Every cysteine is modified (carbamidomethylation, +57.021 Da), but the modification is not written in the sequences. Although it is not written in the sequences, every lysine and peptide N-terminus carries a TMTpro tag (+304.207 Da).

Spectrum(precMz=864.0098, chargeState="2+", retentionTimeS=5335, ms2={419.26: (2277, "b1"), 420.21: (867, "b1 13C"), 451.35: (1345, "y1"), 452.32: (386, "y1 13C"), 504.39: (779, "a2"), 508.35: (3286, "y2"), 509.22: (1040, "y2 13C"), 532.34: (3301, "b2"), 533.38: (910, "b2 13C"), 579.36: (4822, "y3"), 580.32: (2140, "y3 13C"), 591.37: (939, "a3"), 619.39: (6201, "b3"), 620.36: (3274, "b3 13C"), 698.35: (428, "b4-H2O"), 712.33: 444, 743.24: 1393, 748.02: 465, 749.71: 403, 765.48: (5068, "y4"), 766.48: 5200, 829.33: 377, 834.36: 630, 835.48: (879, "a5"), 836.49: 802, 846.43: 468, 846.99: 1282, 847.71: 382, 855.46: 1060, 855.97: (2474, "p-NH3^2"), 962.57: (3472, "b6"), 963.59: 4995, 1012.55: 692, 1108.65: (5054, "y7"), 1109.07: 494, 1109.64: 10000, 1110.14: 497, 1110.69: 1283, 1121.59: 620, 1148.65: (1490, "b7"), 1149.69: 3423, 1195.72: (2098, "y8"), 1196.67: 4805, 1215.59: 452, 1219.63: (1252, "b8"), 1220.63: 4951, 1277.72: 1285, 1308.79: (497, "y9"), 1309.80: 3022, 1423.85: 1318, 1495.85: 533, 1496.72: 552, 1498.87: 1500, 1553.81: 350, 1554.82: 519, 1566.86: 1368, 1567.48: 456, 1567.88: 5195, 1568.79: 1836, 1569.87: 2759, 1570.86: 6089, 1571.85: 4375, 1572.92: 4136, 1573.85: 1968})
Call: NLSPFVWAGK, 99%
Mods: only the fixed ones | Elemental formula: C70[13C]14H129N15[15N]4O19 | Matched intensity: 40% | Backbone bonds with an ion: 7 of 9 | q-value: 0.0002 | Stretches of unproven order: P4-V6

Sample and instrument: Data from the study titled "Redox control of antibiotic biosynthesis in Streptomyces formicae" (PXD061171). The material is from Streptomyces formicae. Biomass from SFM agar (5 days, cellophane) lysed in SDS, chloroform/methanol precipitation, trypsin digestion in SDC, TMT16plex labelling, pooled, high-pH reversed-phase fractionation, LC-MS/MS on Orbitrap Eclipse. Experimental condition: material: whole-cell biomass; medium: SFM agar; time: 5 days growth. The proteins underwent trypsin digestion. The peptide ions were fragmented by CID; the mass spectrometer was Orbitrap Eclipse. Fragments were measured at unit resolution, so match them within 0.5 m/z.